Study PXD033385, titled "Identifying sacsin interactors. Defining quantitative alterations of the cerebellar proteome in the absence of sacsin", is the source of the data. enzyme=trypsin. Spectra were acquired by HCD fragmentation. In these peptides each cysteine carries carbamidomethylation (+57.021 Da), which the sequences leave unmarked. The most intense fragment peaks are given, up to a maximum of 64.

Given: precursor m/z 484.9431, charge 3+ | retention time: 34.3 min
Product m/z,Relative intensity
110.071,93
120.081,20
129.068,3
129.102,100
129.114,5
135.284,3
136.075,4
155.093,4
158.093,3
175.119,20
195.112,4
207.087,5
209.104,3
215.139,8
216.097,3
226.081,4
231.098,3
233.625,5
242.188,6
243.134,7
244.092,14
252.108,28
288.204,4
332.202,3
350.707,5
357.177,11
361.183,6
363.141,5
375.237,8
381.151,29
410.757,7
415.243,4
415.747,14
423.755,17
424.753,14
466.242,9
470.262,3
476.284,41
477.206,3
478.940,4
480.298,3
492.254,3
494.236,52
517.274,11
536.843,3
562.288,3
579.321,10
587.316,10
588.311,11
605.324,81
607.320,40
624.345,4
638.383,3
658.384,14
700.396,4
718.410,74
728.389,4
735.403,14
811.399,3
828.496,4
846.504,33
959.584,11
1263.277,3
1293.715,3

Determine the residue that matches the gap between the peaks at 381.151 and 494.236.
The step is 113.085; leucine or isoleucine (L/I) has residue mass 113.084 and matches it.

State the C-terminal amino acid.
Arginine (R).

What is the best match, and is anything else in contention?
- HNEIIKLETSIR (0.99)

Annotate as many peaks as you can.
110.071 -> H immonium, 129.114 -> R immonium, 158.093 -> y_1-NH3, 175.119 -> y_1, 215.139 -> int(EI-CO), 216.097 -> int(NE-CO), 226.081 -> int(NE-H2O), 231.098 -> int(ET), 242.188 -> int(IK), 243.134 -> int(EI), 244.092 -> int(NE), 252.108 -> b_2, 288.204 -> y_2, 350.707 -> y_6-H2O++, 357.177 -> int(NEI), 363.141 -> b_3-H2O, 375.237 -> y_3, 381.151 -> b_3, 415.243 -> y_7-NH3++, 415.747 -> b_7-H2O++, 423.755 -> y_7++, 424.753 -> b_7++, 466.242 -> a_4, 470.262 -> int(NEII), 476.284 -> y_4, 477.206 -> b_4-NH3, 478.940 -> prec-H2O+++, 480.298 -> y_8++, 494.236 -> b_4, 536.843 -> y_9++, 579.321 -> a_5, 587.316 -> y_5-H2O, 605.324 -> y_5, 607.320 -> b_5, 658.384 -> y_11++, 700.396 -> y_6-H2O, 718.410 -> y_6, 828.496 -> y_7-H2O, 846.504 -> y_7, 959.584 -> y_8

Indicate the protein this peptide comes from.
Syntaxin-1B (STX1B, P61266, Homo sapiens), residues 198 to 209; it is shared, with other genes numbering 1.

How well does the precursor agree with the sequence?
Computed m/z 484.9438, giving -1.5 ppm error.

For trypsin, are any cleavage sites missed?
The count is 1, after K6.

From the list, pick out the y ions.
y1, y2, y3, y4, y5, y6, y7, y8, y9 and y11.